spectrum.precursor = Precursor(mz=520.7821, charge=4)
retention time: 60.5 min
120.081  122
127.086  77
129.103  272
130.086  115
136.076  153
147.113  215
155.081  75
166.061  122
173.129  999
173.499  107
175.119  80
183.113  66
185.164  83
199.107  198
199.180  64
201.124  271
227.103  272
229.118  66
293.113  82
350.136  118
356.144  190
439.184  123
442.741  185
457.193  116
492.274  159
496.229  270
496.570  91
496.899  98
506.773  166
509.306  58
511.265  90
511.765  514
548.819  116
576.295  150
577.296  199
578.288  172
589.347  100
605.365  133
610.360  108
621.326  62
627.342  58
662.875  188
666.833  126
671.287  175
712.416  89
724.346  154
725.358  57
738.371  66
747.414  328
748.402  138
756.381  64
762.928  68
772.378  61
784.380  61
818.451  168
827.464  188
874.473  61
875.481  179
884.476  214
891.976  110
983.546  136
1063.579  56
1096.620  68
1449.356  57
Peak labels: 173.129 a2, 747.414 y6, 129.103 y1-H2O, 227.103 internal PE, 201.124 b2, 147.113 y1, 884.476 y7, 199.107 internal PE-CO, 356.144 internal PEE, 662.875 y11^2, 827.464 y14^2, 442.741 y7^2, 671.287 internal PEETVD, 818.451 y14-H2O^2, 492.274 y8^2, 983.546 y8, 605.365 y10^2, 120.081 Imm-F, 457.193 internal PEET, 548.819 y9^2, 130.086 y1-NH3, 891.976 y15^2, 610.360 y5, 712.416 y12^2, 1096.620 y9, 762.928 y13^2, 229.118 internal DL, 738.371 b7-H2O, 183.113 b2-H2O, 756.381 b7, 509.306 y4, 627.342 y16^3
Ranking:
  SLPEETVDLIVHHTSFKK 0.99
Mods: none; Calculated mass: 2079.1001 Da; Matched intensity: 59%; Neutral mass: 2079.099 Da; Residues whose order the peaks leave open: S1-L2, S15-K17

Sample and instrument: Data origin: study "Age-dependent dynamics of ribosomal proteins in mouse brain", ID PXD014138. Species sampled: Mus musculus. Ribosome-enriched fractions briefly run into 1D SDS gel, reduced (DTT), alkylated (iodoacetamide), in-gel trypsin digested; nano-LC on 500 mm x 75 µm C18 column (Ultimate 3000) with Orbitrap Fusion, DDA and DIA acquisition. Conditions of this sample: strain: CD-1 IGS. Digestion enzyme: trypsin. MS used: Orbitrap Fusion.